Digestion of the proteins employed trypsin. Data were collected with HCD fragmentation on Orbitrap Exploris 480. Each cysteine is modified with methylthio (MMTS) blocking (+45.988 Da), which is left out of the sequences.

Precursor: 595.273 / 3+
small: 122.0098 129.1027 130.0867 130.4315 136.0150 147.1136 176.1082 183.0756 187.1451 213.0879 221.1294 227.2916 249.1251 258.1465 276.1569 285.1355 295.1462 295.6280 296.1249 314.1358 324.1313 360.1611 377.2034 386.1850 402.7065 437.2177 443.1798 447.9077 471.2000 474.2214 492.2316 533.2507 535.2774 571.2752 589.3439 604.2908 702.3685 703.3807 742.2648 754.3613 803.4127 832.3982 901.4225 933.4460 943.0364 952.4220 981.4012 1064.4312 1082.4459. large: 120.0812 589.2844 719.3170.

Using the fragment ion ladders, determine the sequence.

Since the precursor at m/z 595.273 has charge 3+, its neutral mass is 1782.797 Da.

y ladder as read from the C-terminus, with water plus a proton (19.018) as the base:
y1 147.1136: +128.0958 = K
y2 276.1569: +129.0433 = E
y3 377.2034: +101.0465 = T
y4 492.2316: +115.0282 = D
y5 589.2844: +97.0528 = P
y6 702.3685: +113.0841 = L/I
y7 803.4127: +101.0442 = T
y8 952.4220: +149.0093 = C(+45.99)
Final y -> MH+: 831.38 = unidentified residues

The b ladder begins at 1.007 (a proton) and is read from the N-terminus:
b2 249.1251: +248.1178 = perhaps F + T (order unknown)
b4 533.2507: +284.1256 = perhaps F + H (order unknown)
b5 604.2908: +71.0401 = A
b6 719.3170: +115.0262 = D
b7 832.3982: +113.0812 = L/I
b8 981.4012: +149.0030 = C(+45.99)
b9 1082.4459: +101.0447 = T

That gives (248.1178 Da)(284.1256 Da)ADLCTLPDTEK; these steps do not settle the rest. Leu and Ile weigh the same, so both are written L.

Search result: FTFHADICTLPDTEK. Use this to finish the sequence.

248.1178: FT, 248.116 by calculation
284.1256: FH, 284.127 by calculation
The whole peptide comes to 1782.796 Da, against 1782.797 measured.

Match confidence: confident, 99%
What each peak is: F immonium (120.0812), y1-H2O (129.1027), y1-NH3 (130.0867), y1 (147.1136), int(PD) (213.0879), a2 (221.1294), b2 (249.1251), y2-H2O (258.1465), y2 (276.1569), int(FH) (285.1355), y5++ (295.1462), int(PDT-H2O) (296.1249), int(PDT) (314.1358), int(HAD) (324.1313), b6++ (360.1611), y3 (377.2034), int(TFH) (386.1850), int(HADI) (437.2177), int(PDTE) (443.1798), int(FHAD) (471.2000), y4-H2O (474.2214), y4 (492.2316), b4 (533.2507), y5-H2O (571.2752), y5 (589.2844), b5 (604.2908), y6 (702.3685), b6 (719.3170), y7 (803.4127), b7 (832.3982), y8 (952.4220), b8 (981.4012), b9-H2O (1064.4312), b9 (1082.4459)